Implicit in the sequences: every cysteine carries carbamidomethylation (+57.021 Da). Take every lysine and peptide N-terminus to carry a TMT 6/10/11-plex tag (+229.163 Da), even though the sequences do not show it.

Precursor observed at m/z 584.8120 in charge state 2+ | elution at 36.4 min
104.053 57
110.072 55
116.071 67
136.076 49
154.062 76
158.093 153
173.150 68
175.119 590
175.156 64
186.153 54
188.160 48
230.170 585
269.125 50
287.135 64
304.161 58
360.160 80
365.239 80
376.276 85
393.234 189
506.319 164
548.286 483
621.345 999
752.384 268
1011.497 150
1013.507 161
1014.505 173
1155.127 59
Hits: {"YIDMIER": "99%"}
Mods: only the fixed ones
Elemental formula: C49[13C]4H86N11[15N]O15S
Monoisotopic mass: 1167.6161 Da
Protein: Serotransferrin (tfa, B8JL43)
Species: Danio rerio
Observed mass: 1167.609 Da
Order not fixed by the main ion series: none
Matched peaks: 621.345 -> b3 | 175.119 -> y1 | 230.170 -> intact tag | 548.286 -> y4 | 752.384 -> b4 | 393.234 -> b1 | 506.319 -> b2 | 158.093 -> y1-17 | 365.239 -> a1 | 360.160 -> internal IDM | 287.135 -> y2-17 | 304.161 -> y2 | 104.053 -> imm. M | 136.076 -> imm. Y

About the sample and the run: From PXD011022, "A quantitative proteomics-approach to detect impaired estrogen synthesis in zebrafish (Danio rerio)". Organism: Danio rerio. Conditions of this sample: material: testis; time: 21 days exposure. Cleaved with trypsin. Instrument: Q Exactive.